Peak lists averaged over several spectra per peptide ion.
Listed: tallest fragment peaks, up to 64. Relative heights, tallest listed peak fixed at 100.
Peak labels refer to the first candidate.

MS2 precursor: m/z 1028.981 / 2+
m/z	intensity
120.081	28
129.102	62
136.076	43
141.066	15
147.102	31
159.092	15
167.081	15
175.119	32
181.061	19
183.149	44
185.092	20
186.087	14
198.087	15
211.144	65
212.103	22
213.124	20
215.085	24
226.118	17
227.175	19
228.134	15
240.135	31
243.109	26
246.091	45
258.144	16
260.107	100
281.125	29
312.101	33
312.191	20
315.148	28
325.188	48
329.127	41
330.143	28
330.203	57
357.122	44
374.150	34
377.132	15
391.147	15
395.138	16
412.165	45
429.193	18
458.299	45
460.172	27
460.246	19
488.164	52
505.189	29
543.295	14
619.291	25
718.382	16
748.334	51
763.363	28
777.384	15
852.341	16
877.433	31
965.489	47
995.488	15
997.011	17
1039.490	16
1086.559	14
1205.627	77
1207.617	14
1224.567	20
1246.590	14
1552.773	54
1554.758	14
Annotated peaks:
- 136.076: imm(Y)
- 260.107: b3
- 312.191: y3-H2O
- 325.188: int PLN
- 330.203: y3
- 377.132: int MMN
- 391.147: b4
- 458.299: y4
- 488.164: b5-NH3
- 505.189: b5
- 619.291: int PLNYM
- 718.382: y6
- 748.334: int PLNYME
- 852.341: b8
- 995.488: y8
- 1205.627: y10
- 1552.773: y13
Top hit: AGMMNPSYPLNYMEKPLT
Estimated confidence: fairly high, 90%
Molecular formula: C91H141N21O27S3
Backbone bonds with an ion: 8 of 17
Stretches of unproven order: A1-M3, P6-Y8, P9-L10, N11-Y12, M13-E14, P16-T18

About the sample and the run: The sample was taken from Escherichia coli. The fragmentation method was HCD.